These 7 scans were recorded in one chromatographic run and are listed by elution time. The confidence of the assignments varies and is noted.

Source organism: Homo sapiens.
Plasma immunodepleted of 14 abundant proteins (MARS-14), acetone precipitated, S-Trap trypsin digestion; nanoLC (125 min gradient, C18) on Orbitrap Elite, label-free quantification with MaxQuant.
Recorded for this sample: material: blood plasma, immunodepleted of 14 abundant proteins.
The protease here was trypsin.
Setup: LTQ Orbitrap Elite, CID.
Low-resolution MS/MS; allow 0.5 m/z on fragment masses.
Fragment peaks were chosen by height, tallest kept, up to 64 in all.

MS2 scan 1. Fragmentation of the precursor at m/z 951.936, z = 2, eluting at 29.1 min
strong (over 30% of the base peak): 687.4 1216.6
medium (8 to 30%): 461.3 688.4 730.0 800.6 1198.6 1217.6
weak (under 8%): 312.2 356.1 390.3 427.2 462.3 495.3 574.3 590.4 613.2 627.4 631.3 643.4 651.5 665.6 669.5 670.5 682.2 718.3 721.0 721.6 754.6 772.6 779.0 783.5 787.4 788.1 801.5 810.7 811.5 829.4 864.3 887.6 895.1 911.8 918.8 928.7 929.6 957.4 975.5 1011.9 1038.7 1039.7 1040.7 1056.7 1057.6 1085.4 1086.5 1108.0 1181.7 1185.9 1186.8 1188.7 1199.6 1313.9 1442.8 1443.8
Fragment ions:
390.3  y3
461.3  y4
590.4  y5
687.4  y6
800.6  y7
928.7  y8
1056.7  y9
665.6  y12++
730.0  y13++
787.4  y14++
574.3  b5
631.3  b6
718.3  b7
1216.6  b11
1442.8  b13
669.5  y6-H2O
670.5  y6-NH3
1038.7  y9-H2O
427.2  b4-H2O
829.4  b8-H2O
1198.6  b11-H2O
1188.7  a11
462.3  y4 13C
688.4  y6 13C
801.5  y7 13C
929.6  y8 13C
1057.6  y9 13C
1217.6  b11 13C
1443.8  b13 13C
Candidate peptides:
1) (+27.99)-ATEDEGSEQKIPEATNR | 0.90
Modified residues: formylation on the N-terminus | Monoisotopic mass: 1901.8603 Da

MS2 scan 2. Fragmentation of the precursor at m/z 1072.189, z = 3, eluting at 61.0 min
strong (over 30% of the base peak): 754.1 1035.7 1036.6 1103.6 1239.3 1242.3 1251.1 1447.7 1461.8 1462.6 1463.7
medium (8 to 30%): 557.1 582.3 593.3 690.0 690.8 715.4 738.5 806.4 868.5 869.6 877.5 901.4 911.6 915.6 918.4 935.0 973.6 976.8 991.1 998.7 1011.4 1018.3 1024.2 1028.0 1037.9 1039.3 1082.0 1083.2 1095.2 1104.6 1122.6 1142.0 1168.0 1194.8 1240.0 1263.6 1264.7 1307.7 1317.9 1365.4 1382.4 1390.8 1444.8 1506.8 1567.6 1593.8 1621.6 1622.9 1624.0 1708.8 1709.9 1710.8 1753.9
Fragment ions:
715.4  y6
915.6  y8
1103.6  y10
1263.6  y11
1461.8  y13
1708.8  y15
1239.3  y22++
1390.8  y24++
1447.7  y25++
582.3  b5
738.5  b6
1035.7  b9
1122.6  b10
690.0  b12++
1506.8  b13
754.1  b13++
1593.8  b14
1753.9  b15
877.5  b15++
976.8  b17++
1251.1  b22++
1444.8  y13-NH3
868.5  b15-H2O++
1036.6  b9 13C
1104.6  y10 13C
1264.7  y11 13C
1462.6  y13 13C
1709.9  y15 13C
Candidate peptides:
1) (+27.99)-GHVLFRPTVSQQQSC(+57.02)PTC(+57.02)STSLLNGHFK | 0.90
Modified residues: formylation on the N-terminus, carbamidomethylation on C15 and carbamidomethylation on C18 | Monoisotopic mass: 3213.5448 Da | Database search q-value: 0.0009

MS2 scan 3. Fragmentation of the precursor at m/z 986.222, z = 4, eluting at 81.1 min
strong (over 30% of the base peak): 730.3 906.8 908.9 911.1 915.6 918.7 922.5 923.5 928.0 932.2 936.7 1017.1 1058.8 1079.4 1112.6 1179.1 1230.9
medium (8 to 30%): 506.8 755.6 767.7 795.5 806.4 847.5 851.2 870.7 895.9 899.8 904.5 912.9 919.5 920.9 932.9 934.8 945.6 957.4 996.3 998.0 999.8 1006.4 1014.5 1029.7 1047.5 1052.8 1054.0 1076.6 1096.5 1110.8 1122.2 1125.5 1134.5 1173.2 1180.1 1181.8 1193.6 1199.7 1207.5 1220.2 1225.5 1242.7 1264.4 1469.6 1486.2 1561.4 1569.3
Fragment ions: nothing assigned
Candidate peptides: unassigned

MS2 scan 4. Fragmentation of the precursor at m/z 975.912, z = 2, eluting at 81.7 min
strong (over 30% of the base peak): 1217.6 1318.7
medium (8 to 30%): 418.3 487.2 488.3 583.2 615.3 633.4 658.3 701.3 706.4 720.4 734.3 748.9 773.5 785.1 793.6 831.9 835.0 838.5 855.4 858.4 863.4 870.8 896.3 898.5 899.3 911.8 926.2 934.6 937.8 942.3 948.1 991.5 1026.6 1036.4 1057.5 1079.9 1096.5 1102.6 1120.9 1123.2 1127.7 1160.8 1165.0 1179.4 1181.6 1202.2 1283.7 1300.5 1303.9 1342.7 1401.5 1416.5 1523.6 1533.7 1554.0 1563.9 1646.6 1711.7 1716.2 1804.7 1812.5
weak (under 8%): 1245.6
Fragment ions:
418.3  y4
934.6  y8
991.5  y9
1217.6  y11
1318.7  y12
734.3  b5
1533.7  b12
1646.6  b13
1804.7  b15
1102.6  y10-H2O
615.3  b4-H2O
942.3  b7-H2O
1416.5  b11-H2O
706.4  a5
Candidate peptides:
1) (+27.99)-C(+57.02)EWETPEGC(+57.02)EQVLTGK | 0.80

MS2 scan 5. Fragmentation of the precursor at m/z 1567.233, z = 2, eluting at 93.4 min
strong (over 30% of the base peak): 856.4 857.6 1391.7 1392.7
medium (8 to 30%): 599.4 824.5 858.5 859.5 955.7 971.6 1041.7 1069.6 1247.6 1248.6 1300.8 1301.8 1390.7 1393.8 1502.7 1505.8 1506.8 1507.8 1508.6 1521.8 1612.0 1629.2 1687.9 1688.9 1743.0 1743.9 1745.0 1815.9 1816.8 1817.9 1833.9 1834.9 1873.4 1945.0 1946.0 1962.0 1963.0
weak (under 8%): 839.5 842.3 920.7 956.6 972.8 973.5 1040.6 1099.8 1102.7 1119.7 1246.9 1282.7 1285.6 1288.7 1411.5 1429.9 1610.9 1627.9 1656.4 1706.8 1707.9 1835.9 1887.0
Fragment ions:
599.4  y5
856.4  y7
971.6  y8
1247.6  y10
1391.7  y12
1833.9  y16
1962.0  y17
859.5  b7
1300.8  b11
1627.9  b14
1743.0  b15
1887.0  b17
839.5  y7-NH3
1687.9  y15-H2O
1815.9  y16-H2O
842.3  b7-NH3
955.7  b8-NH3
1282.7  b11-H2O
1610.9  b14-NH3
857.6  y7 13C
956.6  b8-NH3 13C
972.8  y8 13C
1248.6  y10 13C
1301.8  b11 13C
1392.7  y12 13C
1612.0  b14-NH3 13C
1743.9  b15 13C
1816.8  y16-H2O 13C
1834.9  y16 13C
1963.0  y17 13C
Candidate peptides:
1) LQETSNWLLSQQQADGSFQ(+0.98)DPC(+57.02)PVLDR | 0.60
2) LQETSNWLLSQQ(+0.98)QADGSFQDPC(+57.02)PVLDR | 0.15
3) LQETSNWLLSQQQ(+0.98)ADGSFQDPC(+57.02)PVLDR | 0.05

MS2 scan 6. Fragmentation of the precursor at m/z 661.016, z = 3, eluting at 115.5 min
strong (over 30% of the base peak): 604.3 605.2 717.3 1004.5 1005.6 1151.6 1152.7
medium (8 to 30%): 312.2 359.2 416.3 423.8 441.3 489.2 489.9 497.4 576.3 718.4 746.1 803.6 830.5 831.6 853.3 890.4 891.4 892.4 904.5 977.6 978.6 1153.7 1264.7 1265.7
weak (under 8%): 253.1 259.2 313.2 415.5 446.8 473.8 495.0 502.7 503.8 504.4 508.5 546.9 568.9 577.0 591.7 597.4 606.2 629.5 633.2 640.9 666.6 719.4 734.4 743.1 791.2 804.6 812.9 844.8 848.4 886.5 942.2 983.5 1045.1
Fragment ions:
312.2  y2
441.3  y3
604.3  y4
717.3  y5
830.5  y6
977.6  y7
489.2  y7++
746.1  y11++
803.6  y12++
853.3  y13++
891.4  b7
1004.5  b8
502.7  b8++
1151.6  b9
576.3  b9++
1264.7  b10
259.2  b2-H2O
359.2  y5++ or b3-NH3
605.2  y4 13C
718.4  y5 13C
892.4  b7 13C
978.6  y7 13C
1152.7  b9 13C
Candidate peptides:
1) (+27.99)-FTVDRPFLFLIYEHR | 0.80
2) FT(+27.99)VDRPFLFLIYEHR | 0.10

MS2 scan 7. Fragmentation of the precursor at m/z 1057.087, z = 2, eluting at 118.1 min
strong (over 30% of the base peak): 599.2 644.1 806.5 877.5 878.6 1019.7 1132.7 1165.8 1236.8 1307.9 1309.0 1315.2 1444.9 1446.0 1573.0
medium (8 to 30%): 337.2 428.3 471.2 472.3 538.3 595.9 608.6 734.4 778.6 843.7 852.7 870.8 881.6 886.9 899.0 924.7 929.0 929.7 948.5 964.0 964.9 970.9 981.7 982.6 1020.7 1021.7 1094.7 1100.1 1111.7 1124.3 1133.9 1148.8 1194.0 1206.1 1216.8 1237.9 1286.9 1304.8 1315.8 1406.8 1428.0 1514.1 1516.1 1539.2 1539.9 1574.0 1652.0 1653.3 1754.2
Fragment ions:
981.7  y9
1094.7  y10
1165.8  y11
1236.8  y12
1307.9  y13
1444.9  y14
1573.0  y16
843.7  y17++
428.3  b5
806.5  b9
877.5  b10
948.5  b11
1019.7  b12
1132.7  b13
1304.8  b15
1652.0  b18
1148.8  y11-NH3
982.6  y9 13C
1020.7  b12 13C
1237.9  y12 13C
1309.0  y13 13C
1574.0  y16 13C
Candidate peptides:
1) AS(+27.99)AGLLGAHAAAITAYALTLTK | 0.65
2) (+27.99)-ASAGLLGAHAAAITAYALTLTK | 0.20